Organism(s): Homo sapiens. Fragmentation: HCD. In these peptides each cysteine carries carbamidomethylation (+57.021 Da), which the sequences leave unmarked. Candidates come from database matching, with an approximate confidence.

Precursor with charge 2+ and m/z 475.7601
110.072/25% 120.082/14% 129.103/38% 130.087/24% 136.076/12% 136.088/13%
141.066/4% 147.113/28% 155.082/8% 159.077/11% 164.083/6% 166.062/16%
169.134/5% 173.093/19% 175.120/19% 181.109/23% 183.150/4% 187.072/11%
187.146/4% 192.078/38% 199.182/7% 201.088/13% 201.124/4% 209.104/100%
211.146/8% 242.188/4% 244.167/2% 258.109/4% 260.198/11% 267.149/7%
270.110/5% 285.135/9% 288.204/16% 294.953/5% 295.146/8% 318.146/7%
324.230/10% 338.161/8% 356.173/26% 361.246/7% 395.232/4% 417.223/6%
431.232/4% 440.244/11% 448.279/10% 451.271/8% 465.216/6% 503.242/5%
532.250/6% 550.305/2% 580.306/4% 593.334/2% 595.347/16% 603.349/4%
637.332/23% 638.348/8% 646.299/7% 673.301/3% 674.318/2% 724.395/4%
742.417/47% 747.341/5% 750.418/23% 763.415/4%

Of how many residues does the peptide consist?
Peptide length = 8 residues.

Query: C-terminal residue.
The residue is lysine (K).

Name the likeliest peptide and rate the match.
{"AHFFSTLK": "99%"}

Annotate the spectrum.
110.072 is imm H, 120.082 is imm F, 129.103 is y(1)-H2O, 130.087 is y(1)-NH3, 147.113 is y(1), 181.109 is a(2), 209.104 is b(2), 242.188 is y(2)-H2O, 260.198 is y(2), 267.149 is FF-CO internal, 285.135 is HF internal, 295.146 is FF internal, 338.161 is b(3)-H2O, 356.173 is b(3), 361.246 is y(3), 431.232 is y(7)-H2O++, 440.244 is y(7)++, 448.279 is y(4), 503.242 is b(4), 595.347 is y(5), 742.417 is y(6)

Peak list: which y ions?
y1, y2, y3, y4, y5, y6 and y7.